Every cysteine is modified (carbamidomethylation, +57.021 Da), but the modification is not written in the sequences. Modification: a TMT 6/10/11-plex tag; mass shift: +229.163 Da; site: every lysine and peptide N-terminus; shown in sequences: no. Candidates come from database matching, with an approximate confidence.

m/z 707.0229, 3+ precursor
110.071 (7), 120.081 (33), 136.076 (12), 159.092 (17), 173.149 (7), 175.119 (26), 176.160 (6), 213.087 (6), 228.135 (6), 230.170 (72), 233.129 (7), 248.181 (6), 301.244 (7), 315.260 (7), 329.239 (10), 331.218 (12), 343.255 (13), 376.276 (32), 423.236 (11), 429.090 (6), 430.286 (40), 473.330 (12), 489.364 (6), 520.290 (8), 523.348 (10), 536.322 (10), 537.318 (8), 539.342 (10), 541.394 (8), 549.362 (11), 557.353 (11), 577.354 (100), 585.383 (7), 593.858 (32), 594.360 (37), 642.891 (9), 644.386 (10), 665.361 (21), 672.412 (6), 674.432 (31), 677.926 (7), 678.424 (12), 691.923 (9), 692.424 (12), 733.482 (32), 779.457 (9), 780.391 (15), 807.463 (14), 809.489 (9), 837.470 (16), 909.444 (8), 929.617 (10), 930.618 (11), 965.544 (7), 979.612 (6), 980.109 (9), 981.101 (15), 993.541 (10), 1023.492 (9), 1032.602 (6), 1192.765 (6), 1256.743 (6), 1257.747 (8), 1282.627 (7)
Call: TVFPYTGTNEDELTFR
Estimated confidence: 99%
Alternative assignments: nothing close
Theoretical neutral mass: 2118.0472 Da
Cleavages seen: 9 of 15
Ion assignments: 120.081: Imm-F, 136.076: Imm-Y, 175.119: y1, 230.170: whole tag, 331.218: b1, 423.236: y3, 430.286: b2, 536.322: y4, 549.362: a3, 577.354: b3, 665.361: y5, 780.391: y6, 837.470: b5

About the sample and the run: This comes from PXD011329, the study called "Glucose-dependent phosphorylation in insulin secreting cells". This one is from Rattus norvegicus. Sample conditions: strain: INS-1E; material: cell lysate; medium: Krebs-Ringer bicarbonate HEPES buffer; multiplexed conditions: high glucose 16.7 mM and low glucose 2.5 mM at 5, 30 and 60 min. Enzymatic digestion was performed using trypsin. MS/MS acquired on LTQ Orbitrap Elite.